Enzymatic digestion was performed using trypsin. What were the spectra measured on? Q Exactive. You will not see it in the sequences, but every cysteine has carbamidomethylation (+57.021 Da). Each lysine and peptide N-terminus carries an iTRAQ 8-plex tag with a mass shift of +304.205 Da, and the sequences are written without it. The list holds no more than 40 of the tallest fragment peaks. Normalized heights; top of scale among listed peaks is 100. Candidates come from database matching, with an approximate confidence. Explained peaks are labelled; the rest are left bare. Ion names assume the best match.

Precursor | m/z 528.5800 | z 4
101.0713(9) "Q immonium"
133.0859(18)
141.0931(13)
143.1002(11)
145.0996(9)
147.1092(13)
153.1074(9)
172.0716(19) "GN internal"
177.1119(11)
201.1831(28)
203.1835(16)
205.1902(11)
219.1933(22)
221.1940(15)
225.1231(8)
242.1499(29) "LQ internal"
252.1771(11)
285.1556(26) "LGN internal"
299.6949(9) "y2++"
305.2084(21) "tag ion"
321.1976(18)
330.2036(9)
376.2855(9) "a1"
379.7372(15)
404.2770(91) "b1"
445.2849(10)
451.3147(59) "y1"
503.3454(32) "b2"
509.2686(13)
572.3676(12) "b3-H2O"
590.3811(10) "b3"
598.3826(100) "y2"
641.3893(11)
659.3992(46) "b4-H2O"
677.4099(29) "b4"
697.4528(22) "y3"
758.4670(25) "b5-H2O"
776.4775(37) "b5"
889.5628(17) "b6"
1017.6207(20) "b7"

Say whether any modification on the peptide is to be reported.
No, none.

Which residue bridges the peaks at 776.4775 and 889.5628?
Delta = 113.0853; match: leucine or isoleucine (L/I) (residue mass 113.0841).

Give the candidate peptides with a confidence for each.
VVSSVLQLGNIVFK (confidence 0.99)

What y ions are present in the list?
y1, y2 and y3.

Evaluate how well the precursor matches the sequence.
m/z calculated: 528.5817. Resulting error: -3.1 ppm.

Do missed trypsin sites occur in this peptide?
None were missed.